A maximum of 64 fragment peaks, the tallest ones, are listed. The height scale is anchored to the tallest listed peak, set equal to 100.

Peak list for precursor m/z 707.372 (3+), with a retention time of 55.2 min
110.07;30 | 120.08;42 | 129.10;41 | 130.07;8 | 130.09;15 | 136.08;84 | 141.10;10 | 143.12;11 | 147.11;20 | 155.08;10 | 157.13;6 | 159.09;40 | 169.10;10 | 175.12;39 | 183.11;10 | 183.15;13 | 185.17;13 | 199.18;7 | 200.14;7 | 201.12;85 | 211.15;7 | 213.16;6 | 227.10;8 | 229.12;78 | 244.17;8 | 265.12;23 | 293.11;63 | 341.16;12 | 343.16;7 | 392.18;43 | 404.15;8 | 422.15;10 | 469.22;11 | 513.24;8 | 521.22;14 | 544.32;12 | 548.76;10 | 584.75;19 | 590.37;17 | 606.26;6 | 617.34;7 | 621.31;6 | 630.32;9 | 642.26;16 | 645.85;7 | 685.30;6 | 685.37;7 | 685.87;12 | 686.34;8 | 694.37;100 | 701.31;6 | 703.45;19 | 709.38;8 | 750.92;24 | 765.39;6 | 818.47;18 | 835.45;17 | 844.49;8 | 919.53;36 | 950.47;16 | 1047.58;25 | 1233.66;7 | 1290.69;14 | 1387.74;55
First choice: VEYEVLPGWQTDISSIRK
Chance of being right: 0.99
PTMs: none
Chemical formula: C96H150N24O30
Theoretical neutral mass: 2119.0950 Da
Bond coverage: 13 of 17
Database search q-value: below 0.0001
Measured neutral mass: 2119.094 Da
Residues whose order the peaks leave open: V1-E2, S14-R17
Annotation:
129.10 → y1-H2O
130.09 → y1-NH3
136.08 → immonium Y
147.11 → y1
155.08 → internal PG
159.09 → immonium W
183.15 → internal LP-CO
185.17 → internal VL-CO
200.14 → y3-NH3 2+
201.12 → a2
211.15 → internal LP
213.16 → internal VL
229.12 → b2
265.12 → internal EY-CO
293.11 → internal EY
341.16 → internal PGW
392.18 → b3
404.15 → internal EYE-H2O
422.15 → internal EYE
469.22 → internal PGWQ
521.22 → b4
590.37 → y5
617.34 → y10 2+
645.85 → y11 2+
685.37 → y12-H2O 2+
694.37 → y12 2+
703.45 → y6
750.92 → y13 2+
818.47 → y7
919.53 → y8
1047.58 → y9
1233.66 → y10
1290.69 → y11
1387.74 → y12

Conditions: Protease used: trypsin. Fragmentation = HCD.